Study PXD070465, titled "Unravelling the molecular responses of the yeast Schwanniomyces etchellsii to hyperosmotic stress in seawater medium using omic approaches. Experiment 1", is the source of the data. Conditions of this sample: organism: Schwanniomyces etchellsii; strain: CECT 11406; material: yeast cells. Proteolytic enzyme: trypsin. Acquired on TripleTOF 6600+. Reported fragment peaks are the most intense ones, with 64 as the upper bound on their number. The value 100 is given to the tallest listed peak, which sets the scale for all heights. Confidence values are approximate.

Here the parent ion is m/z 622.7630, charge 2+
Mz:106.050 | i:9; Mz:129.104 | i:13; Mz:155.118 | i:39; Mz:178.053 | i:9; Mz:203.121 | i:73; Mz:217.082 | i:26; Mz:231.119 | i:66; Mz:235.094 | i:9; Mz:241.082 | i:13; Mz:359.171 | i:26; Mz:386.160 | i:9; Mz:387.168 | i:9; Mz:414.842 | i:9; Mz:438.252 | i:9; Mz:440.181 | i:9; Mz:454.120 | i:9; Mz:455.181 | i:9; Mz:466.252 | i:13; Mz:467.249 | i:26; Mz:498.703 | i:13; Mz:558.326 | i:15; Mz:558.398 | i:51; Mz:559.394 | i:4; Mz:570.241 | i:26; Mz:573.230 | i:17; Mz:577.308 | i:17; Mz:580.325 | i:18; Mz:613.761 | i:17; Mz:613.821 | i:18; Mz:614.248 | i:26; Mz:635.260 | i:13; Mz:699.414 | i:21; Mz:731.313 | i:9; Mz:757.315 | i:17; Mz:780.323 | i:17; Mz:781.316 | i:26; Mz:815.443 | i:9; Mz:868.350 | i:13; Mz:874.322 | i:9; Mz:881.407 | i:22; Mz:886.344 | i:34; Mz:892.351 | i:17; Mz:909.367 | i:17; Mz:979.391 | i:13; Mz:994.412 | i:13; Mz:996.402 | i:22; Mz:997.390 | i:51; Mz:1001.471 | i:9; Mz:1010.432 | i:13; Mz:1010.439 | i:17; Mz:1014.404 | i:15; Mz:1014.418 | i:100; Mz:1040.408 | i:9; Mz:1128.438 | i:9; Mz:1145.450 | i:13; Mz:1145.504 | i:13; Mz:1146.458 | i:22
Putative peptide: VMQEQHQEES, probability 0.99
Calculated monoisotopic mass: 1243.5139 Da
Error: -2.0 ppm
Matched intensity: 53%
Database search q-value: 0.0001
Precursor neutral mass: 1243.511 Da
Order not shown by the fragments: Q5-Q7
Interpreted peaks: 106.050 [y1] | 203.121 [a2] | 217.082 [y2-18] | 231.119 [b2] | 235.094 [y2] | 359.171 [b3] | 498.703 [y8-18^2] | 570.241 [b9^2] | 573.230 [y9^2] | 613.761 [precursor-18^2] | 614.248 [precursor-17^2] | 757.315 [y6] | 868.350 [y7-18] | 881.407 [b7] | 886.344 [y7] | 996.402 [y8-18] | 997.390 [y8-17] | 1010.439 [b8] | 1014.418 [y8] | 1128.438 [y9-17] | 1145.450 [y9]